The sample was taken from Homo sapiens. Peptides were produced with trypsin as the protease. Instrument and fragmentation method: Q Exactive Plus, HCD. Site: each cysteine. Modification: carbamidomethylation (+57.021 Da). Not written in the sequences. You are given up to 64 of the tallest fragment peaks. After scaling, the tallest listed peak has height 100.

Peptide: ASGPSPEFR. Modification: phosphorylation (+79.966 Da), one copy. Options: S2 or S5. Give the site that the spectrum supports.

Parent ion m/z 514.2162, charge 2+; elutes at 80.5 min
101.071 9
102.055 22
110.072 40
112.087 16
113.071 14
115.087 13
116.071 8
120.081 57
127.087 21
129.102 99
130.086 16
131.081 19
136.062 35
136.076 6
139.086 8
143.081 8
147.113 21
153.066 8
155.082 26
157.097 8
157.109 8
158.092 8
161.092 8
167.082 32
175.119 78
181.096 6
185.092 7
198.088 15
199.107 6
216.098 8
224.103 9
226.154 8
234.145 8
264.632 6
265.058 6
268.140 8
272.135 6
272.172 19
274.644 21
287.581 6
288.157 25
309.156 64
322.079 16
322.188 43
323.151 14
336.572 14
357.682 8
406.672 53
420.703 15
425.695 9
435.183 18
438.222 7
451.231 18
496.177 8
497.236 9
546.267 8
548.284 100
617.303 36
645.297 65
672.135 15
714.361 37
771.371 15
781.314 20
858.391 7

So it is S5: ASGPS[+79.9663]PEFR. For b(3) at 216.098, y(6)^2 at 406.672 and y(7)^2 at 435.183, S5 gives a match and placement on S2 gives none.

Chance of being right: 99%
Fragment ions: y(1) at 175.119, y(2) at 322.188, y(3) at 451.231, y(4) at 548.284, y(4)^2 at 274.644, y(6)^2 at 406.672, y(7)^2 at 435.183, b(3) at 216.098, y(1)-H2O at 157.109, y(1)-NH3 at 158.092, y(5)-H3PO4 at 617.303, y(5)-H3PO4^2 at 309.156, y(6)-H3PO4 at 714.361, y(6)-H3PO4^2 at 357.682, y(7)-H3PO4 at 771.371, b(3)-H2O at 198.088, a(2) at 131.081, internal GP-CO at 127.087, internal GP at 155.082, internal PS[+79.9663] at 265.058, internal GPS[+79.9663] at 322.079, immonium E at 102.055, immonium R-NH3 at 112.087, immonium F at 120.081